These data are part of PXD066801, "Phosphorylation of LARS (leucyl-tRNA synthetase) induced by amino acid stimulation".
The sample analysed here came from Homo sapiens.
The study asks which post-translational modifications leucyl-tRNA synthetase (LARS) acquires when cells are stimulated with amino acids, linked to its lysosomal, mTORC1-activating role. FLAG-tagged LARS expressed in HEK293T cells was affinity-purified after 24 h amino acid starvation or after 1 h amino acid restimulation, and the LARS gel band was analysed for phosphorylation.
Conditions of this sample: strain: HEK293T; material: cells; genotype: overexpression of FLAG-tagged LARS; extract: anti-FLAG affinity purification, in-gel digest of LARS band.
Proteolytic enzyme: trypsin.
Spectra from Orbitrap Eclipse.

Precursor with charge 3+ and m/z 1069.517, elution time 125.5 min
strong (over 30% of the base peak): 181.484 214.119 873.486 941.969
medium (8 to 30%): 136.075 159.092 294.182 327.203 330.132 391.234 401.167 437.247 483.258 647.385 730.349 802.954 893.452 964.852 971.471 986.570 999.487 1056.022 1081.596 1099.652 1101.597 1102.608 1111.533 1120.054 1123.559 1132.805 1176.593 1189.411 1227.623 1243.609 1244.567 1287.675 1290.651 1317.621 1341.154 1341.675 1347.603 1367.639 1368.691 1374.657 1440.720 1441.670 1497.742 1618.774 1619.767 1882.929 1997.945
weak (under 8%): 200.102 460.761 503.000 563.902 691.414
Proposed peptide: VNLFTDFDKYMTISDEWDIPEKQPFK
Estimated confidence: very likely
Calculated mass: 3205.5318 Da; Matched intensity: 34%; Species: Homo sapiens; Precursor neutral mass: 3205.529 Da; Order not shown by the fragments: V1-N2, F4-Y10, T12-I13, S14-E16, P20-E21, K22-Q23, F25-K26
Fragment annotation: 136.075 = Imm-Y, 159.092 = Imm-W, 214.119 = b2, 294.182 = y2, 327.203 = b3, 391.234 = y3, 437.247 = y7^2, 483.258 = internal PEKQ, 647.385 = y5, 873.486 = y7, 986.570 = y8, 1101.597 = y9, 1243.609 = b10, 1287.675 = y10, 1374.657 = b11, 1618.774 = y13, 1619.767 = y13 M+1